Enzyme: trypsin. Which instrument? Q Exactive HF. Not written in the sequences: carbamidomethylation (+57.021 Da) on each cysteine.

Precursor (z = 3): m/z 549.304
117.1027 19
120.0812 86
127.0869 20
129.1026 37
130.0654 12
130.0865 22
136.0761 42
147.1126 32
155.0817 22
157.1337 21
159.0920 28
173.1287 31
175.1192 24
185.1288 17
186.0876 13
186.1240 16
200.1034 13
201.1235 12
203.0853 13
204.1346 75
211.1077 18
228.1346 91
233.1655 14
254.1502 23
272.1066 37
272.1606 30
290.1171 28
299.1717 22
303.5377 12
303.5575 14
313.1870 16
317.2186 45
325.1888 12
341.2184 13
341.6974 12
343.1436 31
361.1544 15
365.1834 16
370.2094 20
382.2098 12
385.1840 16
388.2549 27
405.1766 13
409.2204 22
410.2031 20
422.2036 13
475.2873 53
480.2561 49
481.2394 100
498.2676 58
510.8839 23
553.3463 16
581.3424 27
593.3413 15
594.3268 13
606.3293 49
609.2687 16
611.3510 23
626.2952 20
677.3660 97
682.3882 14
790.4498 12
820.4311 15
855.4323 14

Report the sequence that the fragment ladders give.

Neutral mass 1644.890 Da (precursor m/z 549.304, 3+).

We read the y series from the C-terminus, starting from water plus a proton (19.018):
y1 147.1126: +128.0948 = K
y2 204.1346: +57.0220 = G
y3 317.2186: +113.0840 = L/I
y4 388.2549: +71.0363 = A
y5 475.2873: +87.0324 = S
y6 606.3293: +131.0420 = M
y7 677.3660: +71.0367 = A
y8 790.4498: +113.0838 = L/I
What is left from the last y ion to MH+: 855.45 = an unresolved gap

We read the b series from the N-terminus, starting from a proton (1.007):
b2 200.1034: +199.0961 = a gap, perhaps A + Q
b3 313.1870: +113.0836 = L/I
b5 498.2676: +185.0806 = a gap, perhaps A + N, or G + Q
b6 611.3510: +113.0834 = L/I
b7 682.3882: +71.0372 = A

b 682.3882 plus y 790.4498 differs from the neutral mass plus two protons by 174.07 = perhaps S + S

Together the steps give (199.0961 Da)L(185.0806 Da)LA(174.07 Da)LAMSALGK, with each open stretch written as its mass. Mass does not tell L from I, so L stands for either.

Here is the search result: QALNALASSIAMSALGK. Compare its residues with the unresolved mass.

199.0961 Da is QA, whose residues add up to 199.096.
185.0806 Da is NA, whose residues add up to 185.080.
174.07 Da is SS, whose residues add up to 174.064.
The whole peptide comes to 1644.887 Da, against 1644.890 measured.

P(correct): 0.99
Peak assignments: 481.2394 is b5-NH3+, 677.3660 is y7+, 228.1346 is int LN, 204.1346 is y2+, 498.2676 is b5+, 475.2873 is y5+, 606.3293 is y6+, 480.2561 is b5-H2O+, 317.2186 is y3+, 129.1026 is y1-H2O+, 272.1066 is int AMS-H2O, 147.1126 is y1+, 173.1287 is int SI-CO, 272.1606 is int LAS, 290.1171 is int AMS, 388.2549 is y4+, 611.3510 is b6+, 254.1502 is int LAS-H2O, 130.0865 is y1-NH3+, 409.2204 is b4-H2O+, 299.1717 is int ALN, 157.1337 is int AL-CO, 370.2094 is int ALNA, 410.2031 is b4-NH3+, 185.1288 is int AL, 186.1240 is y2-H2O+, 313.1870 is b3+, 593.3413 is b6-H2O+, 361.1544 is int AMSA, 682.3882 is b7+, 186.0876 is int NA, 203.0853 is int AM, 200.1034 is b2+, 594.3268 is b6-NH3+, 201.1235 is int SI, 790.4498 is y8+